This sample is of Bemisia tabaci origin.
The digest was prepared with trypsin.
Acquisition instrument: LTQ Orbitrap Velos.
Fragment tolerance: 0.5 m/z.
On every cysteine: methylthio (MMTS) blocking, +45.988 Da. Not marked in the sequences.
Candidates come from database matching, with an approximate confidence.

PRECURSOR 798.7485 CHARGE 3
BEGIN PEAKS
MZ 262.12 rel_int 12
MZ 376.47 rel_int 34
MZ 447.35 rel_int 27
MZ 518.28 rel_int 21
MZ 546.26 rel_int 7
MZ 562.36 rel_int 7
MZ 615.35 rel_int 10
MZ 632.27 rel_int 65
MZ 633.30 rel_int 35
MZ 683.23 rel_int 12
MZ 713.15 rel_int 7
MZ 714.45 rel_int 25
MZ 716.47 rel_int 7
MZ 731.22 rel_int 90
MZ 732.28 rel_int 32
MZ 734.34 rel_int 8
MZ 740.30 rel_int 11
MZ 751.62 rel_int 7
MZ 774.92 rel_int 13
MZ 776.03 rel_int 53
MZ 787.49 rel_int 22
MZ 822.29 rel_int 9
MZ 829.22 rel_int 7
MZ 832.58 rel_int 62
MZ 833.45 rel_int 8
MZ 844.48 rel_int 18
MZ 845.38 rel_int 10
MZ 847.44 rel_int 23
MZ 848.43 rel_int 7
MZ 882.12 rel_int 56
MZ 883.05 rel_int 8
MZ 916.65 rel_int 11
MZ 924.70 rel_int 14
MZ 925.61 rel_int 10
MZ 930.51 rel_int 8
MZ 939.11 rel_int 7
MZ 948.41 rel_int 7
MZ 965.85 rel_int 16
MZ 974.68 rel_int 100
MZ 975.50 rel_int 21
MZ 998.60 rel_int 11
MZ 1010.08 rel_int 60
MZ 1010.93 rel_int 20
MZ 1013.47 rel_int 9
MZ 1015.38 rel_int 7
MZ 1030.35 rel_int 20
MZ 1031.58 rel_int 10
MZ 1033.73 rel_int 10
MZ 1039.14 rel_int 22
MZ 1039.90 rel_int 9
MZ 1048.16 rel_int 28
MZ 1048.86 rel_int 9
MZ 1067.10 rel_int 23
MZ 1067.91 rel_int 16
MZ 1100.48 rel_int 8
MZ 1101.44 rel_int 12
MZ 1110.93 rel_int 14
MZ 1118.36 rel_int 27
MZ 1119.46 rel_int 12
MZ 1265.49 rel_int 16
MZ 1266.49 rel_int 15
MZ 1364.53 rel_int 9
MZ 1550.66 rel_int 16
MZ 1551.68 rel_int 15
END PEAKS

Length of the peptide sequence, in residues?
23 residues in total.

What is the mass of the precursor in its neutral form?
Multiplying (m/z − 1.00728) by 3 gives a neutral mass of 2393.224 Da.

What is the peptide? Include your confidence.
VSIFDGDITGLFVDAIVNAANSR
Confidence: 0.99
Lower-ranked matches: none found

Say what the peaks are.
262.12 → y2
376.47 → y3
518.28 → y5
632.27 → y6
731.22 → y7
844.48 → y8
1030.35 → y10
1048.16 → y20^2
562.36 → b5
734.34 → b7
847.44 → b8
948.41 → b9
1265.49 → b12
1364.53 → b13
683.23 → b13^2
740.30 → b14^2
1550.66 → b15
776.03 → b15^2
832.58 → b16^2
882.12 → b17^2
939.11 → b18^2
1010.08 → b20^2
1067.10 → b21^2
1110.93 → b22^2
615.35 → y6-NH3
714.45 → y7-NH3
1013.47 → y10-NH3
1039.14 → y20-H2O^2
716.47 → b7-H2O
829.22 → b8-H2O
1100.48 → b11-H2O
447.35 → b4 or y4
974.68 → y19^2 or b19^2
732.28 → y7 M+1
845.38 → y8 M+1
848.43 → b8 M+1
1266.49 → b12 M+1
1551.68 → b15 M+1

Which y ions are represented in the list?
y2, y3, y5, y6, y7, y8, y10 and y20.

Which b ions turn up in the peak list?
b5, b7, b8, b9, b12, b13, b14, b15, b16, b17, b18, b20, b21 and b22.

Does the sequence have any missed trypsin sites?
None present.

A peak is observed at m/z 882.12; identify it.
At m/z 882.12: b17^2, corresponding to the first 17 residues (VSIFDGDITGLFVDAIV), charge 2+.